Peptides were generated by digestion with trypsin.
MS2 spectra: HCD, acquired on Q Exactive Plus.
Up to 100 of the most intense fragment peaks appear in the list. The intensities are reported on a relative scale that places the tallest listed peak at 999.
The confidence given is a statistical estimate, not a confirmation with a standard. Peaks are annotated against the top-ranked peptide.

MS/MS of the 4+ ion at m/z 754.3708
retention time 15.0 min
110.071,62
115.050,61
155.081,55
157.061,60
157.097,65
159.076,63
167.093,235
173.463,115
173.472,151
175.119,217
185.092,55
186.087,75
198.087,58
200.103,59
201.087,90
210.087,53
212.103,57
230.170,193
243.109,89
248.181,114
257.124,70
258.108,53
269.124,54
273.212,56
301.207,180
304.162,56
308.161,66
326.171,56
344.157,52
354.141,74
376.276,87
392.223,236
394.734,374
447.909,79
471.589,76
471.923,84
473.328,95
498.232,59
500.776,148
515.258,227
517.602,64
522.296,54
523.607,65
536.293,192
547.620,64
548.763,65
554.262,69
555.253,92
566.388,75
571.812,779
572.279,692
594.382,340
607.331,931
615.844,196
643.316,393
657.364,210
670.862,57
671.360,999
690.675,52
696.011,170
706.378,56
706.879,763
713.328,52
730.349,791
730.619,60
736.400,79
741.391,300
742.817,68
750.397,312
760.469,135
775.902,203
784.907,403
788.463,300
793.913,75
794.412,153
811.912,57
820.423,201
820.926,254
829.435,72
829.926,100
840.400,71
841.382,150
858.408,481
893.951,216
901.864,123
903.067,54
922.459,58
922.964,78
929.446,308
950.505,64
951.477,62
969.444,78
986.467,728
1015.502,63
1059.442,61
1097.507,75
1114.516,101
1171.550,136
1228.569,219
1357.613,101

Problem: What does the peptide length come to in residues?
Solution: It has 29 residues.

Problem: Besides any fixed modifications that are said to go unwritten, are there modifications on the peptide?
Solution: Yes, it carries a TMT 6/10/11-plex tag on the N-terminus and carbamidomethylation on H5.

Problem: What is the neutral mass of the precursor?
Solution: 3013.454 Da, which is the difference m/z − 1.00728 multiplied by 4.

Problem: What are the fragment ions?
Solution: {"175.119": "y1", "304.162": "y2", "515.258": "y4", "572.279": "y5", "643.316": "y6", "730.349": "y7", "858.408": "y8", "929.446": "y9", "986.467": "y10", "1114.516": "y11", "1171.550": "y12", "1228.569": "y13", "1357.613": "y14", "301.207": "b1", "594.382": "b4", "788.463": "b5", "394.734": "b5(2+)", "500.776": "b7(2+)", "536.293": "b8(2+)", "571.812": "b9(2+)", "607.331": "b10(2+)", "671.360": "b11(2+)", "706.879": "b12(2+)", "750.397": "b13(2+)", "793.913": "b14(2+)", "829.435": "b15(2+)", "893.951": "b16(2+)", "922.459": "b17(2+)", "498.232": "y4-NH3", "555.253": "y5-NH3", "713.328": "y7-NH3", "840.400": "y8-H2O", "841.382": "y8-NH3", "969.444": "y10-NH3", "1097.507": "y11-NH3", "548.763": "y11-H2O(2+)", "741.391": "b13-H2O(2+)", "784.907": "b14-H2O(2+)", "820.423": "b15-H2O(2+)", "273.212": "a1", "566.388": "a4", "760.469": "a5", "115.050": "internal-GG", "155.081": "internal-GP", "159.076": "internal-AS", "186.087": "internal-GQ", "200.103": "internal-AQ", "201.087": "internal-AE", "212.103": "internal-PN", "243.109": "internal-GGQ", "257.124": "internal-QGA", "258.108": "internal-DAA", "269.124": "internal-GPN", "344.157": "internal-GAQS", "110.071": "imm(H)", "230.170": "whole tag", "820.926": "b15-H2O(2+)+i", "922.964": "b17(2+)+i"}

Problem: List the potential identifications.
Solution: [+229.1629]-APPVH[+57.0215]PDAAAQASSAEGGQGAQSAGPNER, highly likely

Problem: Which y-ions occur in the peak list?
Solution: y1, y2, y4, y5, y6, y7, y8, y9, y10, y11, y12, y13 and y14.

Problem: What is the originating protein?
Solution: Uncharacterized protein (CTHT_0006400, G0RYE4, Chaetomium thermophilum), residues 246 to 274.